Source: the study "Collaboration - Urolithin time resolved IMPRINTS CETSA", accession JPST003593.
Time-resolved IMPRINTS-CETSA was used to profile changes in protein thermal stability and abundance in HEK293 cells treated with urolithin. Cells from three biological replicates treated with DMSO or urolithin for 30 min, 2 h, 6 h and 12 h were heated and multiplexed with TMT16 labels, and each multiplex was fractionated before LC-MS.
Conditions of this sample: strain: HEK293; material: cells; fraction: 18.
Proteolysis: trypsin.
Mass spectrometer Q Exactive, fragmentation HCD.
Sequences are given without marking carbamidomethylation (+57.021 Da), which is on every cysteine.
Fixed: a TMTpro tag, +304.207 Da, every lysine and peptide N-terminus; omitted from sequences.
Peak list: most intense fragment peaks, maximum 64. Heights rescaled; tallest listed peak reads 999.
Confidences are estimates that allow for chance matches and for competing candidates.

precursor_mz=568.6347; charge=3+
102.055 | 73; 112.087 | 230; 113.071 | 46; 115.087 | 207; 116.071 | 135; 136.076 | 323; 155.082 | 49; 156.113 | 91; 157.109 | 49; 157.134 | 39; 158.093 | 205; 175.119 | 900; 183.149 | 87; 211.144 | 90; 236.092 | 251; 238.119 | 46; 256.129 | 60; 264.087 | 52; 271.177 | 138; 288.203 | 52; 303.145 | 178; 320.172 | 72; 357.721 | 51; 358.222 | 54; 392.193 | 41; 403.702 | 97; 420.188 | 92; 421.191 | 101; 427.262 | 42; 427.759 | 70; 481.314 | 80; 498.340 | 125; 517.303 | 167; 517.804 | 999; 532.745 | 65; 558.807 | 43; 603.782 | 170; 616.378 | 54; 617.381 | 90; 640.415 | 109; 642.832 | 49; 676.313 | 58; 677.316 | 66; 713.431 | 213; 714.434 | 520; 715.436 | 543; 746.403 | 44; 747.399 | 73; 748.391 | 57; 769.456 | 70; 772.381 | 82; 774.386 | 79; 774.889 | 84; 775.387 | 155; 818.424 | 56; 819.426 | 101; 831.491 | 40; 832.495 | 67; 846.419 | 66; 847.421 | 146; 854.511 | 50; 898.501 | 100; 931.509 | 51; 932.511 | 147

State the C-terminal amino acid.
Arginine (R)

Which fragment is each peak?
102.055 → imm E
112.087 → imm R-NH3
157.109 → y1-H2O
158.093 → y1-NH3
175.119 → y1
271.177 → y2-NH3
288.203 → y2
403.702 → b4²⁺
481.314 → y4-NH3
498.340 → y4
532.745 → b6²⁺
603.782 → b8²⁺
640.415 → y6
642.832 → y11²⁺
769.456 → y7
898.501 → y8

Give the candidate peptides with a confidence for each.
{"DRDDEEAAPLLR": "99%"}

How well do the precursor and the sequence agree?
Against the calculated m/z of 568.6343, the error is +0.7 ppm.

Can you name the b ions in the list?
b4, b6 and b8.

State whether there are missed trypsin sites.
1 missed: after R2.